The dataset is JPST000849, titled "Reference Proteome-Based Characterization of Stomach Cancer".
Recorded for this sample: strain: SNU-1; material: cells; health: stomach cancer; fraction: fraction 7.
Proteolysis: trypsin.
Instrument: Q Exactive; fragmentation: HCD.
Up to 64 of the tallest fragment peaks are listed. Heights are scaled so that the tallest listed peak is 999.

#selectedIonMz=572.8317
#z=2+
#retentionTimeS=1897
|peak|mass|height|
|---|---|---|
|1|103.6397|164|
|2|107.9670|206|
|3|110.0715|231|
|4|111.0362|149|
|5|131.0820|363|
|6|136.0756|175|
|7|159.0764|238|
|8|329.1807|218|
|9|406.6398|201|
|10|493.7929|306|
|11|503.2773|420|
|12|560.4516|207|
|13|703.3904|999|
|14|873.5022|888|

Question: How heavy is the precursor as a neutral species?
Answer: Multiplying (m/z − 1.00728) by 2 gives a neutral mass of 1143.649 Da.

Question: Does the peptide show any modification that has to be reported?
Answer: Modified: yes (a heavy SILAC label on R11).

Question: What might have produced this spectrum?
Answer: SALGITVHQGR[Label:13C(6)]
Conf.: 99%

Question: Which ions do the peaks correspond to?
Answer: 110.0715: immonium H, 131.0820: a2, 159.0764: b2, 329.1807: b4, 493.7929: y9++, 503.2773: y4, 703.3904: y6, 873.5022: y8

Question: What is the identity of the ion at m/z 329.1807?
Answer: The signal at m/z 329.1807 is annotated b4: the first 4 residues (SALG), charge 1+.

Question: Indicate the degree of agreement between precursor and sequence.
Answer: We calculate m/z 572.8301, so the error is +2.8 ppm.

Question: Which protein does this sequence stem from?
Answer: Kelch-like ECH-associated protein 1 (KEAP1, Q14145), residues 555 to 565.